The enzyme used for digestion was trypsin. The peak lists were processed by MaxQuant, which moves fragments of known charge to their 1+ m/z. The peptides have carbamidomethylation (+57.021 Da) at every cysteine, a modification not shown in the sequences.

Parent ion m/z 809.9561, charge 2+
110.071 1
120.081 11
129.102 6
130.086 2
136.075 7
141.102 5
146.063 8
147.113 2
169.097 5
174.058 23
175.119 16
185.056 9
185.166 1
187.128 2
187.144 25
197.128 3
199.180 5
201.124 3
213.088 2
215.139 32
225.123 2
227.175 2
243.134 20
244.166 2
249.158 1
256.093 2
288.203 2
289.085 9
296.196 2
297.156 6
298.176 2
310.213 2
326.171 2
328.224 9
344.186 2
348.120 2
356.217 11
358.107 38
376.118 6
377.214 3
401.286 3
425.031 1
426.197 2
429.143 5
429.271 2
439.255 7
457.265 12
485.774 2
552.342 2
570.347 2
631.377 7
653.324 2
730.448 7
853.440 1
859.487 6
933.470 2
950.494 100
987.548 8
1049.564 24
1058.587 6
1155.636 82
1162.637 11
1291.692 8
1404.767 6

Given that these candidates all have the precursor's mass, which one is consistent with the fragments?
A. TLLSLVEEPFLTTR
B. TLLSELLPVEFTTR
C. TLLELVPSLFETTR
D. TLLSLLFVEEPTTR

Choice C (TLLELVPSLFETTR).

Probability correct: 99%
Peak annotations: 175.12 (y1); 377.21 (y3); 653.32 (y5); 853.44 (y7); 950.49 (y8); 1049.56 (y9); 1162.64 (y10); 1291.69 (y11); 1404.77 (y12); 215.14 (b2); 328.22 (b3); 457.27 (b4); 570.35 (b5); 933.47 (y8-NH3); 197.13 (b2-H2O); 310.21 (b3-H2O); 439.26 (b4-H2O); 552.34 (b5-H2O); 187.14 (a2); 429.27 (a4); 199.18 (internal LL-CO); 201.12 (internal SL); 225.12 (internal LE-H2O); 227.18 (internal LL); 243.13 (internal LE); 298.18 (internal PSL); 356.22 (internal LLE); 120.08 (immonium F)